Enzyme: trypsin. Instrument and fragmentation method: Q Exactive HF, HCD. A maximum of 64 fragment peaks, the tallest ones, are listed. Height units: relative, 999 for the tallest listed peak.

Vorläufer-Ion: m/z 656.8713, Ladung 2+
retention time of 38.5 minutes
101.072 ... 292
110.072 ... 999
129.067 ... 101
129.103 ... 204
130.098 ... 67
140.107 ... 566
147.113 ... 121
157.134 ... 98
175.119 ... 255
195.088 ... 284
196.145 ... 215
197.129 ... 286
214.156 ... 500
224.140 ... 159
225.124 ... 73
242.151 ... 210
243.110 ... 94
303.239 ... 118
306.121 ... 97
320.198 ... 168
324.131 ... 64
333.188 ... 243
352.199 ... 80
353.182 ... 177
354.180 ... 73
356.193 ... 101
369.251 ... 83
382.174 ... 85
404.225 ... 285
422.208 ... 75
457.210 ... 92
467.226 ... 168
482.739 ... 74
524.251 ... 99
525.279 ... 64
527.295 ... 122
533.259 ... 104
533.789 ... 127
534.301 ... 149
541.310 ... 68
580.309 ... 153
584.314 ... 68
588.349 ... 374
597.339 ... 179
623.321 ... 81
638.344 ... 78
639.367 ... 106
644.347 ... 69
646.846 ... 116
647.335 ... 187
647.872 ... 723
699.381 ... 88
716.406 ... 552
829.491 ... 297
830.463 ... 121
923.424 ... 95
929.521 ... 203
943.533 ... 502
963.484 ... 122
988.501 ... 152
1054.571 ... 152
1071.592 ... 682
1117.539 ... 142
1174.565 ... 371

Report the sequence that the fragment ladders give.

At charge 2+, a precursor m/z of 656.8713 gives a neutral mass of 1311.728 Da.

y series, read from the C-terminus, beginning at water plus a proton (19.018):
y1 175.119: +156.101 = R
y3 333.188: +158.069 = maybe A + S, or G + T; order not shown
y4 404.225: +71.037 = A
y(n) 588.349: +184.124 = maybe A + L/I; order not shown
y(n) 716.406: +128.057 = Q
y(n) 829.491: +113.085 = L/I
y(n) 943.533: +114.042 = N
y(n) 1071.592: +128.059 = Q
From the final y ion to the whole peptide (MH+): 241.14 = maybe L/I + Q; order not shown

b ions, from the N-terminus, starting at a proton (1.007):
b2 242.151: +241.144 = maybe L/I + Q; order not shown
b(n) 597.339: +355.188 = residues left unassigned

Together the steps give (241.144 Da)QNLQ(184.124 Da)A(158.069 Da)R, with each open stretch written as its mass. Leu and Ile weigh the same, so both are written L.

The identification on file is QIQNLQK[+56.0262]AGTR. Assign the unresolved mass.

241.144 = QI (calculated 241.143)
184.124 = K[+56.0262] (calculated 184.121)
158.069 = GT (calculated 158.069)
Calculated mass 1311.726 Da; observed 1311.728 Da.

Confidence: strong
Explained peaks: 175.119: y1; 333.188: y3; 404.225: y4; 588.349: y5; 716.406: y6; 829.491: y7; 943.533: y8; 1071.592: y9; 242.151: b2; 597.339: b5; 699.381: y6-NH3; 1054.571: y9-NH3; 527.295: y9-H2O²⁺; 224.140: b2-H2O; 225.124: b2-NH3; 352.199: b3-H2O; 353.182: b3-NH3; 467.226: b4-NH3; 580.309: b5-NH3; 101.072: a1; 214.156: a2; 647.872: parent-H2O²⁺; 129.067: int. AG; 243.110: int. QN; 356.193: int. IQN